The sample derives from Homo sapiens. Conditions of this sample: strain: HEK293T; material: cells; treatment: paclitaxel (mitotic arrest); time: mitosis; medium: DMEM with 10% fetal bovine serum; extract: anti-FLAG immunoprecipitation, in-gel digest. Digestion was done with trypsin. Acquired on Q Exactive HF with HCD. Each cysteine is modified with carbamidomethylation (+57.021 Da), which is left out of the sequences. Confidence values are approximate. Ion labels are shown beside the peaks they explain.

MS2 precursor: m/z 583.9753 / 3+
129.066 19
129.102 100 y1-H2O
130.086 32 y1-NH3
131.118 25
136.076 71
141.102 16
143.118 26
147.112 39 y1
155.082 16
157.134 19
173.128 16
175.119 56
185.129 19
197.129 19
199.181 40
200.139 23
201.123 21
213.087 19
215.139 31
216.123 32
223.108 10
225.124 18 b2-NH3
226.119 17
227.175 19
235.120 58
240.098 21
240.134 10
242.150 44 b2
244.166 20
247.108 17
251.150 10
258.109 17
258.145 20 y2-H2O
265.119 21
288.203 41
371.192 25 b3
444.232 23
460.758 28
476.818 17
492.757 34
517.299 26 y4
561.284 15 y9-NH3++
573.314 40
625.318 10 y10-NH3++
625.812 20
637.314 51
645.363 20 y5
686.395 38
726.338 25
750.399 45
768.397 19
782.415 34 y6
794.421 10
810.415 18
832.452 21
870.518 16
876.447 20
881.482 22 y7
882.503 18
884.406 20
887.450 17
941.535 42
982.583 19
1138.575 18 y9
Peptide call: IQELQQEVHQLQEK - 99%
Modifications: none | Calculated monoisotopic mass: 1748.9057 Da | Precursor mass error: -0.9 ppm | Share of listed intensity explained: 25% | Cleavages seen: 8 of 13 | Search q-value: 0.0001 | Protein match: Centrosomal protein of 135 kDa (CEP135, Q66GS9) | Residues: 206-219 | Residues whose order the peaks leave open: I1-Q2, L4-Q5, Q6-E7, L11-E13